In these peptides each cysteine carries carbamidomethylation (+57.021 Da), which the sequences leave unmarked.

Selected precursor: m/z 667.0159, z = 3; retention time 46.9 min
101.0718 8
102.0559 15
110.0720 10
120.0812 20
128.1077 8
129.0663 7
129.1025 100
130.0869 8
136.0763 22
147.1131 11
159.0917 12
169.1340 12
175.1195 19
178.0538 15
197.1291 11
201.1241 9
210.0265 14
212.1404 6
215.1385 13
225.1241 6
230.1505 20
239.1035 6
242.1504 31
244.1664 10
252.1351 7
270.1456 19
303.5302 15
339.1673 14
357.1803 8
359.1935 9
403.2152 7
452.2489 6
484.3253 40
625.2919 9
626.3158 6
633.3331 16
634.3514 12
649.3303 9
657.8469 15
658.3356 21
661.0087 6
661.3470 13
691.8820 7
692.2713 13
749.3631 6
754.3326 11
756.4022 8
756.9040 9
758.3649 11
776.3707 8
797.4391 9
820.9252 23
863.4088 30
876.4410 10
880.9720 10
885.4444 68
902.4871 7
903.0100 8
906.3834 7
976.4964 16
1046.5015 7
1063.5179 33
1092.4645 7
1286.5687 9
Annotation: 175.1195 y1 +R, 484.3253 y4 +PLV, 691.8820 y11^2+, 756.4022 y12^2+ +E, 820.9252 y13^2+ +E, 885.4444 y14^2+ +E, 633.3331 y15^3+ +K, 230.1505 b2 +TK, 359.1935 b3 +E, 758.3649 b12^2+, 876.4410 y14-18^2+, 212.1404 b2-18, 661.0087 p-18^3+, 101.0718 immonium Q, 102.0559 immonium E, 159.0917 immonium W, 661.3470 p-18^3+ 13C, 756.9040 y12^2+ 13C
Peptide call: TKEEEQEWALRDPLVR
Estimated probability: 0.90
Modifications: none | Precursor mass error: +4.4 ppm | Backbone bonds with an ion: 7 of 15 | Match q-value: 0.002 | Source protein: Pyruvate dehydrogenase E1 component subunit alpha (pdhA, A0ABT6TG12) | Residues: 287-302 | Residues whose order the peaks leave open: Q6-D12, P13-V15

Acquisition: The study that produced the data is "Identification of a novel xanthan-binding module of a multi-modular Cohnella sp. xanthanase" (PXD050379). The sample is from Cohnella sp. Sample details: strain: 56 VKM B-36720; genome: JAZDQE000000000; material: culture supernatant (secretome); extract: in-gel tryptic digest. The protease used was trypsin. The instrument was Q Exactive HF, and the fragmentation method was HCD.